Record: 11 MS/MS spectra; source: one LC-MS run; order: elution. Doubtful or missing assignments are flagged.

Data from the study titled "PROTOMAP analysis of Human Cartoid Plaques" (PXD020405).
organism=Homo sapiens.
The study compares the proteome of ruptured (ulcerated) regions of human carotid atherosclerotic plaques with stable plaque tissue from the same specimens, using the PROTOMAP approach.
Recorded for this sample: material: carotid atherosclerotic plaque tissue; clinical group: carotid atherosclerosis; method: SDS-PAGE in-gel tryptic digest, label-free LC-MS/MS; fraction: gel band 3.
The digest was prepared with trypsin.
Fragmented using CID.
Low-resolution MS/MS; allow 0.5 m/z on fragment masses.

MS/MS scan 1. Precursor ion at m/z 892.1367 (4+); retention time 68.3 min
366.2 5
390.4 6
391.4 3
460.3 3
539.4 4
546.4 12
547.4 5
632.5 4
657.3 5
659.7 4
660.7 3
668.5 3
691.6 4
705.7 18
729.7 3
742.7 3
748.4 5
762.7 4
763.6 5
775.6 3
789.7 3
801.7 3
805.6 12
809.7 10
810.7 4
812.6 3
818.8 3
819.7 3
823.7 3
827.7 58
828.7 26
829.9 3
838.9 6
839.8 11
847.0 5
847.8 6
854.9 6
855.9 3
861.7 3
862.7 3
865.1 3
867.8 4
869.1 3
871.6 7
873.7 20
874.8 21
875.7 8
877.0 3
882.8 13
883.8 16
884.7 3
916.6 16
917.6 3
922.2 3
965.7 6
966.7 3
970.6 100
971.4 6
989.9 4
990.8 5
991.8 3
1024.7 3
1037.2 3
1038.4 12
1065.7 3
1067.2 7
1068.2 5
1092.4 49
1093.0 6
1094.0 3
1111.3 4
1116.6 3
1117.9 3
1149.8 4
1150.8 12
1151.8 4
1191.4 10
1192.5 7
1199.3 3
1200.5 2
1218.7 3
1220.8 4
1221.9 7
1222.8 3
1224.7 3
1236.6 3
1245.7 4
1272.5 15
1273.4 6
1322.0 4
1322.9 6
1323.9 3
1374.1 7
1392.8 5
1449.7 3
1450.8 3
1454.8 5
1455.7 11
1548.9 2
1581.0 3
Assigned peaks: b12++ 705.7, b20++ 1093.0
Assignment: C(cam)PVKFDDTSDDEQESGDGSDNLNQENFDKEK with an M+3 precursor
Est. probability: 25%

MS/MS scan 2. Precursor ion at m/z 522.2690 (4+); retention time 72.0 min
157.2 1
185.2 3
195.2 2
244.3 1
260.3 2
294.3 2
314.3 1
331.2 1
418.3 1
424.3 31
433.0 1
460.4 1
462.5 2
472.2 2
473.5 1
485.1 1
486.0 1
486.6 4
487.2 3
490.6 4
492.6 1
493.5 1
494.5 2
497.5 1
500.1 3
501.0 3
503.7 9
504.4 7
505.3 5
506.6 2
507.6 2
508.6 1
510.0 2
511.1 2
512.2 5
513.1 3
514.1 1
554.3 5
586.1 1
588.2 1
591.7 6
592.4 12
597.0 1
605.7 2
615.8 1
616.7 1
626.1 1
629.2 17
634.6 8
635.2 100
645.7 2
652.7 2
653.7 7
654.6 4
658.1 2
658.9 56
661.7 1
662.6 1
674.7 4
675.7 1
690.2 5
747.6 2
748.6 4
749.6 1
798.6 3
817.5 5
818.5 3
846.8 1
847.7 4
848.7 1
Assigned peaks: y12++ or b11++ 635.2, b7+ 817.5
Assignment: FISELARYSNSE(me)VVTGSGR
Est. probability: 30%
Competing matches: FISELARYSNSEVVTGSGR(me) [5%]
Same sequence; the site is what is uncertain.

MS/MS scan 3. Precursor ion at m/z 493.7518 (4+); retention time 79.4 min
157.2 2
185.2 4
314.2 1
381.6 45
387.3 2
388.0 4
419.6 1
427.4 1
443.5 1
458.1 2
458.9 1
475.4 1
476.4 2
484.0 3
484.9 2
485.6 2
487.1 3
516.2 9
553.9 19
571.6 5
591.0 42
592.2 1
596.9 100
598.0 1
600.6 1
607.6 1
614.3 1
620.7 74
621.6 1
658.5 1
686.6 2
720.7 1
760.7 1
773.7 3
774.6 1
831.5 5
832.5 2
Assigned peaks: b2+ 185.2, y9+++ 381.6, y4+ or y12+++ 516.2, y13+++ 553.9, y9++ 571.6, y14+++ 596.9, y15+++ 620.7, y12++ 773.7, b7+ 831.5, b7+ isotope 832.5
Assignment: IAELC(pam)DDPKERDDILR
Est. probability: 85%

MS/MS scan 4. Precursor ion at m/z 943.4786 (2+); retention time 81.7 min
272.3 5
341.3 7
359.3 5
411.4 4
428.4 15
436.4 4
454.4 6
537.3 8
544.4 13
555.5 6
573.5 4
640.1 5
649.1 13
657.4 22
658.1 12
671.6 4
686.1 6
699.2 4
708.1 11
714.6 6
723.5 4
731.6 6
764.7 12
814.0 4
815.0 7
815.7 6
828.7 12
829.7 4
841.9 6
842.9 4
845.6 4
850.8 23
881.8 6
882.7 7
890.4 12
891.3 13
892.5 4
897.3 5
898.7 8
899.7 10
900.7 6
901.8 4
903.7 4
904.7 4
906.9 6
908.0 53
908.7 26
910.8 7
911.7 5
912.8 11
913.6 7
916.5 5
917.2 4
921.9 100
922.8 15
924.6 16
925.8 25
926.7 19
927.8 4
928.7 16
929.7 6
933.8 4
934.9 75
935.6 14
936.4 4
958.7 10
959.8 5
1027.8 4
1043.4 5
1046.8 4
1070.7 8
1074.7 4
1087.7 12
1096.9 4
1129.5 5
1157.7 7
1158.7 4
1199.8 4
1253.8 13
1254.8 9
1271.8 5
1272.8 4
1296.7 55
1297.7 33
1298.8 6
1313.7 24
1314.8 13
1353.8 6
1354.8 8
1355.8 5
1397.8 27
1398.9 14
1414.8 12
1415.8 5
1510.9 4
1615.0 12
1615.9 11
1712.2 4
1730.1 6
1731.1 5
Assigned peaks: y2+ 272.3, b4-H2O+ 341.3, b4+ 359.3, y3-NH3+ 411.4, y3+ 428.4, b5-H2O+ 454.4, y8++ 544.4, b6-H2O+ 555.5, b6+ 573.5, y10++ 657.4, y11++ 708.1, y5+ 731.6, y12++ 764.7, y13++ 815.0, y6+ 845.6, y14++ 850.8, y15-H2O++ 891.3, parent-H2O++ 934.9, y7+ 958.7, y7+ isotope 959.8, y8-NH3+ 1070.7, y8+ 1087.7, y9-NH3+ 1199.8, y10-NH3+ 1296.7, y10-NH3+ isotope 1297.7, y10+ 1313.7, y10+ isotope 1314.8, y11-NH3+ 1397.8, y11-NH3+ isotope 1398.9, y11+ 1414.8, y11+ isotope 1415.8, y12-NH3+ 1510.9, b14+ 1615.0, b14+ isotope 1615.9
Assignment: SVATITPEELNC(pam)ERPR
Est. probability: 70%

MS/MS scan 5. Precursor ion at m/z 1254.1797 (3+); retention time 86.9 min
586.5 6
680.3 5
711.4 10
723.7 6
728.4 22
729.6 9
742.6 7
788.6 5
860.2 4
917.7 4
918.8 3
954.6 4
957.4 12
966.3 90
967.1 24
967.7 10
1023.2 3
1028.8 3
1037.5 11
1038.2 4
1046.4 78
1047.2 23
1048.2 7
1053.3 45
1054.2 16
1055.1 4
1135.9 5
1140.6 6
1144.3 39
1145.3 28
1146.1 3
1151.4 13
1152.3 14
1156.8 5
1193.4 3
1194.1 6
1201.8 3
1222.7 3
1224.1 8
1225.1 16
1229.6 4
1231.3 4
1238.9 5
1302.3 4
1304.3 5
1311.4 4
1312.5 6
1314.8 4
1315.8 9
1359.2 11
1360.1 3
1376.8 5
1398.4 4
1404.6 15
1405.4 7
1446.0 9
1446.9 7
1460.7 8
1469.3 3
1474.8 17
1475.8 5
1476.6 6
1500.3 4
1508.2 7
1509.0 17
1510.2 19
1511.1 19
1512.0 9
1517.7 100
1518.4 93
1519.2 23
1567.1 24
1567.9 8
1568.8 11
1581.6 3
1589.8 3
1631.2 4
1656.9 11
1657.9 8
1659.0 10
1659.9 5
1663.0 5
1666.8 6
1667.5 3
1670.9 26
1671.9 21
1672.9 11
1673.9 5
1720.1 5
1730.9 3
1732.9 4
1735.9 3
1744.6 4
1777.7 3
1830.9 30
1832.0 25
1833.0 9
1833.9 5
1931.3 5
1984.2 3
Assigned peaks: y6+ 586.5, b7-NH3+ 711.4, b7+ 728.4, y8+ 788.6, y17++ 860.2, b9+ 954.6, y19++ 966.3, y20++ 1046.4, b11+ 1140.6, y22++ 1144.3, y23++ 1224.1, y24++ 1311.4, b12+ 1314.8, y14+ 1446.0, y14+ isotope 1446.9, b13+ 1474.8, b13+ isotope 1475.8, y29++ 1567.1, b15+ 1670.9, b15+ isotope 1671.9, b32++ 1730.9, b16+ 1830.9, b16+ isotope 1832.0
Assignment: NC(cam)PGAEVPEGEC(pam)C(cam)PVC(cam)PDGSESPTDQETTGVEGPK
Est. probability: 85%

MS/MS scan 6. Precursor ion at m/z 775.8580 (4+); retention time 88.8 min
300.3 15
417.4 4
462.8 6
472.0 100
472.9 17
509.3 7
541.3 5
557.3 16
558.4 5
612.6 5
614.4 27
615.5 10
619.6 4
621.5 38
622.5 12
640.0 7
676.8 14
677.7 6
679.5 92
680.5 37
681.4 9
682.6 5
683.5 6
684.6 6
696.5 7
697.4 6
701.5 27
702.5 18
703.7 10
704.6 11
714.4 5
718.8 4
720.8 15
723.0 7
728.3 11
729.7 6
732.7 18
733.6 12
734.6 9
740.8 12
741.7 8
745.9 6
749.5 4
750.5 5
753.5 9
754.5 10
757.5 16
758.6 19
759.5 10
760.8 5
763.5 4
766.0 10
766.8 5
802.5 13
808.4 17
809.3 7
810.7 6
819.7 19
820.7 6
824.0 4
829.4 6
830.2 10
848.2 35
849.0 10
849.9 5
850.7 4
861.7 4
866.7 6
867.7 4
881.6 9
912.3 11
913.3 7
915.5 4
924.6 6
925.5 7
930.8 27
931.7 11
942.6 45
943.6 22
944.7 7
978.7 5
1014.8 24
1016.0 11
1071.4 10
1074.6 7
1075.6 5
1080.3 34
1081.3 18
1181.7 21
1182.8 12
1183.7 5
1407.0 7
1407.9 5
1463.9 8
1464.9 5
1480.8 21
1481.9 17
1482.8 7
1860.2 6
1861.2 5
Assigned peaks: y10++ 472.0, y5+ 557.3, y5+ isotope 558.4, y6+ 614.4, y6+ isotope 615.5, y13++ 621.5, b8+ 679.5, b8+ isotope 680.5, y7-H2O+ 683.5, y7+ 701.5, y15++ 714.4, b16++ 732.7, y8-H2O+ 754.5, b9-H2O+ 758.6, b9-H2O+ isotope 759.5, y17++ 819.7, y9+ 829.4, y18++ 848.2, y19++ 912.3, y10-H2O+ 924.6, y10-NH3+ 925.5, b20++ 930.8, y10+ 942.6, y10+ isotope 943.6, b23-H2O++ 1071.4, b12+ 1074.6, b12+ isotope 1075.6, b23++ 1080.3
Assignment: GLP(ox)GPP(ox)GAPGP(ox)QGFQGPP(ox)GEP(ox)GEP(ox)GASGPMGPR
Est. probability: 25%
Competing matches: GLP(ox)GPP(ox)GAP(ox)GPQGFQGP(ox)PGEP(ox)GEP(ox)GASGPMGPR [15%]
Same sequence; the site is what is uncertain.

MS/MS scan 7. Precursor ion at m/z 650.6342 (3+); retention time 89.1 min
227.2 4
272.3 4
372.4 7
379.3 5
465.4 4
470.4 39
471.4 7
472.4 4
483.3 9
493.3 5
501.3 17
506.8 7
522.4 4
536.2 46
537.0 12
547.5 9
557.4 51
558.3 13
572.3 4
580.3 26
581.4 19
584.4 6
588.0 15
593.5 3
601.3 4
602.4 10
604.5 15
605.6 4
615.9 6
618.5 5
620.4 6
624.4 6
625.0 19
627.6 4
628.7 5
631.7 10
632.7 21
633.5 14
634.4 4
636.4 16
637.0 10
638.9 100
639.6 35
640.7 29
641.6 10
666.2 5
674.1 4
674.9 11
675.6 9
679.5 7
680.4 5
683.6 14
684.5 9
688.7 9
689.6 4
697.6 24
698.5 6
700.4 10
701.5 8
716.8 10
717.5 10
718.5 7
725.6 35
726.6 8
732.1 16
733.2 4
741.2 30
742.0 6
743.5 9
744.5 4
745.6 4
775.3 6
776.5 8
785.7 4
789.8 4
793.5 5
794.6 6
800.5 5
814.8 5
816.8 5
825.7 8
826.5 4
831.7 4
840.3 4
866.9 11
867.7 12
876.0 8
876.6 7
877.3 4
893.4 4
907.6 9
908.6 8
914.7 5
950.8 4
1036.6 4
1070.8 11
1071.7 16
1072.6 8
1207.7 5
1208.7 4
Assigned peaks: y2+ 272.3, y4+ 470.4, y4+ isotope 471.4, b5-H2O+ 483.3, b5+ 501.3, y9++ 522.4, y5+ 557.4, y5+ isotope 558.3, b6-H2O+ 584.4, y10++ 588.0, b6+ 602.4, b11++ 604.5, y11++ 674.9, b12++ 697.6, y12++ 725.6, b13-H2O++ 732.1, b13++ 741.2, y6+ 743.5, y6+ isotope 744.5, b7+ 776.5, y7+ 800.5, y14++ 825.7, y15++ 876.0, b8+ 907.6, b9+ 1036.6, b11+ 1207.7, b11+ isotope 1208.7
Assignment: AQTTVTC(pam)MENGWSPTPR
Est. probability: 75%

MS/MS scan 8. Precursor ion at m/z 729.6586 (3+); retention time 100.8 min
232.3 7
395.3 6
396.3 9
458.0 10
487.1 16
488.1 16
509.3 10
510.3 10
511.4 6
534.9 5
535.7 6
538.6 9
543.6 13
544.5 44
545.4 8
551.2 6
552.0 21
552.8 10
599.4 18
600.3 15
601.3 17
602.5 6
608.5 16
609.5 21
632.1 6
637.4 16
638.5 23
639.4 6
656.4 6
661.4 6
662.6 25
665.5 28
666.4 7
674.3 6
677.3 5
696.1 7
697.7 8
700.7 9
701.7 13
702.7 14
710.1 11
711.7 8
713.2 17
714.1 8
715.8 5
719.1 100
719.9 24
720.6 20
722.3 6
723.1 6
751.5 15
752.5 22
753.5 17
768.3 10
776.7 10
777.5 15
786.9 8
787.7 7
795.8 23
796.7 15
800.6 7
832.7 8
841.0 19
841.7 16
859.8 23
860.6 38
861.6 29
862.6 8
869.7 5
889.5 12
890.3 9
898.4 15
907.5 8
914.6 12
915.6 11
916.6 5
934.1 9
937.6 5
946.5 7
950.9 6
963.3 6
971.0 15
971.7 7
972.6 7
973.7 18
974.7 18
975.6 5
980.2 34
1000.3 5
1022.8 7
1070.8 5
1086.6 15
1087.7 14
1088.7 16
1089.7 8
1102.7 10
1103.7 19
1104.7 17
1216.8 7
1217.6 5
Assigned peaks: y2+ 232.3, y3+ 395.3, y4+ 509.3, y9++ 543.6, b8++ 551.2, b4+ or y10-H2O++ 599.4, y10++ 608.5, y5+ or b10++ 637.4, b11++ 719.1, y6+ 751.5, y7+ 914.6, b7+ 972.6, y9+ 1086.6
Assignment: KC(cam)YFPYLEN(deam)GYNQNYGR
Est. probability: 85%

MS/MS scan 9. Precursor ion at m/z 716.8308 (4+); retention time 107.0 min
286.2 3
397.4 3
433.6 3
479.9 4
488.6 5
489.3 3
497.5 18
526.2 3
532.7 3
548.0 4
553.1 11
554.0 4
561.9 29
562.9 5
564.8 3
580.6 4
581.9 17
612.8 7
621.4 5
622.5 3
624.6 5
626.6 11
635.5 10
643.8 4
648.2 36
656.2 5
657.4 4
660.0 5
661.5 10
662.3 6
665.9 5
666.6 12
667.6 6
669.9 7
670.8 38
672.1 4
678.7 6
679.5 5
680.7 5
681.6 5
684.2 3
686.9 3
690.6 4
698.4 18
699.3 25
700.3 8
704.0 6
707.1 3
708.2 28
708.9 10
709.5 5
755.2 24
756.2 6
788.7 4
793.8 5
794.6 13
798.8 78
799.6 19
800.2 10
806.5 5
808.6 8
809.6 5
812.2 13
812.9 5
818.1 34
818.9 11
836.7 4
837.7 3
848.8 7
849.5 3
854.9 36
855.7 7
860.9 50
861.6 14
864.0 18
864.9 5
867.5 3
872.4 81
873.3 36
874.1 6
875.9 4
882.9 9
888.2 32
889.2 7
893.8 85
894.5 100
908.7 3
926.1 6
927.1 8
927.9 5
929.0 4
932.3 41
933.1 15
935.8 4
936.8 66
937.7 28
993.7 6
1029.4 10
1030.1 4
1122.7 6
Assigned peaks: no assignments
Assignment: no reliable match

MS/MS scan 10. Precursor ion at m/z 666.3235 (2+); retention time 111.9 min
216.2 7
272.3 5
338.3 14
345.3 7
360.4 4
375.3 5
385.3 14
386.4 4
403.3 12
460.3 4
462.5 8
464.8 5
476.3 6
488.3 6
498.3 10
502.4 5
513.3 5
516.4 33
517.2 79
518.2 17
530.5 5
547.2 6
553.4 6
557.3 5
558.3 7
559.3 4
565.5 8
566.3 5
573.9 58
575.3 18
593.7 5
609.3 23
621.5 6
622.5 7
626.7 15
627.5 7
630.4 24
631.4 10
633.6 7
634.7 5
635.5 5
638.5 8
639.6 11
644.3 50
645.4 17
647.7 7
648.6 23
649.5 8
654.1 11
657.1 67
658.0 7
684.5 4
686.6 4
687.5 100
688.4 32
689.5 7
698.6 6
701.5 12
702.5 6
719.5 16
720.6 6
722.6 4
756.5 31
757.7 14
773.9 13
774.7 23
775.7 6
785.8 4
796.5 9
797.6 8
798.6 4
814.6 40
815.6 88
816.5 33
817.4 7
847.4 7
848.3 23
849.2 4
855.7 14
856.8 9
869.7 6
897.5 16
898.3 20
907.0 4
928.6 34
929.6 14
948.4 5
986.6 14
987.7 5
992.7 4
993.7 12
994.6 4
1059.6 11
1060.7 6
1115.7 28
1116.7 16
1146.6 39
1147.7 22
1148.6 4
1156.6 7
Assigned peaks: y3+ 360.4, a3+ 375.3, b3-H2O+ 385.3, b3+ 403.3, b4-H2O+ 498.3, b4+ 516.4, b5+ 644.3, b5+ isotope 645.4, parent-H2O++ 657.1, y6+ 688.4, y6+ isotope 689.5, y7+ 816.5, y7+ isotope 817.4
Assignment: MQE(me)LQEAQNAR
Est. probability: 75%

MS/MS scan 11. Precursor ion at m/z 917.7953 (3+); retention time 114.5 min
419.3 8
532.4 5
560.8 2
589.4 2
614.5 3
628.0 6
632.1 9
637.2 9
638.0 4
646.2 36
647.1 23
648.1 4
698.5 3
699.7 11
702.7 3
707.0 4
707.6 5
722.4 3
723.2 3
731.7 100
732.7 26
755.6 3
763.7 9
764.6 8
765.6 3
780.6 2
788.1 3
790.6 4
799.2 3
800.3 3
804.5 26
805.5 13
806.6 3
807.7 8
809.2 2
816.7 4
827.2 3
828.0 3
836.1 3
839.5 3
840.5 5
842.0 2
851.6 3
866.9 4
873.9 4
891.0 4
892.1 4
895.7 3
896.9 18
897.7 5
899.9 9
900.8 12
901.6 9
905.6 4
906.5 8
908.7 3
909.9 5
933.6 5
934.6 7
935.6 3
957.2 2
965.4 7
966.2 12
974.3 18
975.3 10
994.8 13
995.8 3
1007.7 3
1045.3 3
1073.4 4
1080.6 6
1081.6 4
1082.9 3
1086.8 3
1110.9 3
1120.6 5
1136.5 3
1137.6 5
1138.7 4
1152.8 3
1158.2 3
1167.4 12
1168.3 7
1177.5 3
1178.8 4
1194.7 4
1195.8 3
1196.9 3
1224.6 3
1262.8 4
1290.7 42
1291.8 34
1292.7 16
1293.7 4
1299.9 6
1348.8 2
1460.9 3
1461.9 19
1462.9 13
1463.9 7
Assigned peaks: y3+ 419.3, y4+ 532.4, b14-H2O++ 637.2, b14++ 646.2, y13++ 731.7, y14++ 788.1, y17-H2O++ 900.8, b10+ 934.6, b10+ isotope 935.6, y19++ 994.8, b12+ 1120.6, b24++ 1167.4, y10+ 1194.7, y10+ isotope 1195.8, b14+ 1290.7, y12+ 1348.8, b16+ 1460.9, y13+ 1461.9, y13+ isotope 1462.9
Assignment: GP(ox)PGRP(ox)GLP(ox)GADGLP(ox)GPP(ox)GTMLM(ox)LPFR
Est. probability: 35%
Competing matches: GPP(ox)GRP(ox)GLP(ox)GADGLP(ox)GP(ox)PGTMLM(ox)LPFR [25%]
Same sequence; the site is what is uncertain.